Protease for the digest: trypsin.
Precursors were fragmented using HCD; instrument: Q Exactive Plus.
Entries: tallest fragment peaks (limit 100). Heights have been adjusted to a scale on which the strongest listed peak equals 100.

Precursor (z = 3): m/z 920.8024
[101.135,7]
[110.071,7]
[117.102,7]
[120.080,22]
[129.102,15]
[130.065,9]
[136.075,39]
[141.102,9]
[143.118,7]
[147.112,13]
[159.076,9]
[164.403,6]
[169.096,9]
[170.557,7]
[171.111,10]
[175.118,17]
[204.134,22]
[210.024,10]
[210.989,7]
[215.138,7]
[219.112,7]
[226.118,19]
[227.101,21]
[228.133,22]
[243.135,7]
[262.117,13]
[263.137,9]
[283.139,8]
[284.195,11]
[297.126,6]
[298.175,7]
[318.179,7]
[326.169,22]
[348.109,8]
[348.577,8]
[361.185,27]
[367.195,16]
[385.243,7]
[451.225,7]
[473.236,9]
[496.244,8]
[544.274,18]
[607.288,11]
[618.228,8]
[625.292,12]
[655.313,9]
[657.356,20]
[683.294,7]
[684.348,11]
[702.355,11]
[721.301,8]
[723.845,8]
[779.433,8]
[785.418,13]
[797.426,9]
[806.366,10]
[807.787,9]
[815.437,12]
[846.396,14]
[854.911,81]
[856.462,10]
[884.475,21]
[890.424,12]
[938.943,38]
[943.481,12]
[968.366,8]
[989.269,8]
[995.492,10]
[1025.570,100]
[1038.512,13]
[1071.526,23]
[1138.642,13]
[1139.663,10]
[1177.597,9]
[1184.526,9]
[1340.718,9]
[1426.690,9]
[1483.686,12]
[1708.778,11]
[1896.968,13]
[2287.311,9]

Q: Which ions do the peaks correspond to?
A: 147.112: y(1), 204.134: y(2), 367.195: y(3), 785.418: y(7), 856.462: y(8), 943.481: y(9), 1071.526: y(11), 1426.690: y(14), 1483.686: y(15), 806.366: y(16)++, 1708.778: y(17), 854.911: y(17)++, 890.424: y(18)++, 938.943: y(19)++, 995.492: y(20)++, 228.133: b(2), 884.475: b(8), 129.102: y(1)-H2O, 846.396: y(17)-NH3++, 283.139: PQG internal, 318.179: VFA internal, 326.169: PEV internal, 451.225: PAPQG internal, 473.236: PEVF internal, 544.274: PEVFA internal, 657.356: PEVFAL internal, 120.080: immonium F, 136.075: immonium Y

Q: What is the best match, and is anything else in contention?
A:
1. VQPEVFALPAPQGPEEGASAFSALYGK	99%
Probably mixed in: GLLTDTTLPLLNDNALR, 2+, precursor 920.51. Ions: 171.111: b(2), 175.118: y(1), 284.195: b(3), 385.243: b(4), 815.437: y(7), 1025.570: y(9)